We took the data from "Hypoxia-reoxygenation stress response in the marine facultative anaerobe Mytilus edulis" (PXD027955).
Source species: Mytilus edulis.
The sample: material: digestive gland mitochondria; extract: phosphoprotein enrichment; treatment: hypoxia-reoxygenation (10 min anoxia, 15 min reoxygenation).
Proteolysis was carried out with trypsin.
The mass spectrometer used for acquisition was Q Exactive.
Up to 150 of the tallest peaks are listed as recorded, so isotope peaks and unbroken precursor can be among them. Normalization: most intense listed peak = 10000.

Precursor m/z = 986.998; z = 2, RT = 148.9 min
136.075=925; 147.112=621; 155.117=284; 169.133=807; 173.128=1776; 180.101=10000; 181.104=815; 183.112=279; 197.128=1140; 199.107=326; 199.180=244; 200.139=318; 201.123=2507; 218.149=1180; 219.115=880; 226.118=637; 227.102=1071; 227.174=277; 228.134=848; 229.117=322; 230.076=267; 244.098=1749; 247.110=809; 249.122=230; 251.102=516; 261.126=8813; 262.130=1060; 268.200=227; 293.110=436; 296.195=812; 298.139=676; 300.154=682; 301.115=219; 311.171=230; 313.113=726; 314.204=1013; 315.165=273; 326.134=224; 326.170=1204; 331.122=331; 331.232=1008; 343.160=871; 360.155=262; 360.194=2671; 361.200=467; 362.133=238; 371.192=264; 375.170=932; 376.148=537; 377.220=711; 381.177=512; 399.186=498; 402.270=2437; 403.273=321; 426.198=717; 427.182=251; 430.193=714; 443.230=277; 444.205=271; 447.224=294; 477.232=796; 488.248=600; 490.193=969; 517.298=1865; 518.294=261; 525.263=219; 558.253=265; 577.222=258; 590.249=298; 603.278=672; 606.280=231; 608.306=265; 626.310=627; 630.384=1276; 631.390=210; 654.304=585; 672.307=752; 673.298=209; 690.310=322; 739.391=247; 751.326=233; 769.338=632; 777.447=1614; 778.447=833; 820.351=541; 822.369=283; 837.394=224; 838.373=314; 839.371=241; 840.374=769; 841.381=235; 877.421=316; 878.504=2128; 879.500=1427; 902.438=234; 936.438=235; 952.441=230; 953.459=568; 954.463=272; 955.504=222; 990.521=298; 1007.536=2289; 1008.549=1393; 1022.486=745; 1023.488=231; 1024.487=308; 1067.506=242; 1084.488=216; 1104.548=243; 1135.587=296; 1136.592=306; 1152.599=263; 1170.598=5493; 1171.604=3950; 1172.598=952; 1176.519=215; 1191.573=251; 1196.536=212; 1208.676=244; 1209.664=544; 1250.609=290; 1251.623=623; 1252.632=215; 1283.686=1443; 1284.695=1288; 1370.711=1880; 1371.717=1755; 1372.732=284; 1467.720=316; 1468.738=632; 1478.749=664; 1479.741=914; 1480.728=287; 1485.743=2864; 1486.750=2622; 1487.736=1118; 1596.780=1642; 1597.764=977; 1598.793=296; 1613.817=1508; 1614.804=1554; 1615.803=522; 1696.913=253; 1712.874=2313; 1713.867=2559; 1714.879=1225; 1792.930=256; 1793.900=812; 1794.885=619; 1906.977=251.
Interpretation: IM[Oxidation]VQDSIYETFLDALAK
ID confidence: secure, 99%
Elemental formula: C89H141N19O29S | Calculated monoisotopic mass: 1971.9863 Da | Protein: Succinate-semialdehyde dehydrogenase (MEDL_68532, A0A8S3VKT0) | Position in protein: 331-347
Peak identities: {"136.075": "imm(Y)", "147.112": "y1", "197.128": "b2-64", "200.139": "y2-18", "201.123": "y2-17", "218.149": "y2", "219.115": "internal M[Oxidation]V-28", "228.134": "internal VQ", "229.117": "internal LD", "247.110": "internal M[Oxidation]V", "249.122": "internal TF", "261.126": "b2", "262.130": "b2+i", "293.110": "internal YE", "296.195": "b3-64", "300.154": "internal LDA", "313.113": "internal QDS-18", "314.204": "y3-17", "331.122": "internal QDS", "331.232": "y3", "343.160": "internal VQD", "360.194": "b3", "361.200": "b3+i", "371.192": "internal DALA", "375.170": "internal M[Oxidation]VQ", "402.270": "y4", "403.273": "y4+i", "430.193": "internal VQDS", "444.205": "internal QDSI", "447.224": "internal FLDA", "477.232": "internal TFLD", "488.248": "b4", "490.193": "internal M[Oxidation]VQD", "517.298": "y5", "603.278": "b5", "626.310": "b6-64", "630.384": "y6", "631.390": "y6+i", "672.307": "b6-18", "690.310": "b6", "739.391": "b7-64", "777.447": "y7", "778.447": "y7+i", "878.504": "y8", "879.500": "y8+i", "990.521": "y9-17", "1007.536": "y9", "1152.599": "y10-18", "1170.598": "y10", "1171.604": "y10+i", "1172.598": "y10+2i", "1196.536": "b10", "1283.686": "y11", "1284.695": "y11+i", "1370.711": "y12", "1371.717": "y12+i", "1372.732": "y12+2i", "1467.720": "y13-18", "1485.743": "y13", "1486.750": "y13+i", "1596.780": "y14-17", "1613.817": "y14", "1712.874": "y15", "1713.867": "y15+i", "1714.879": "y15+2i"}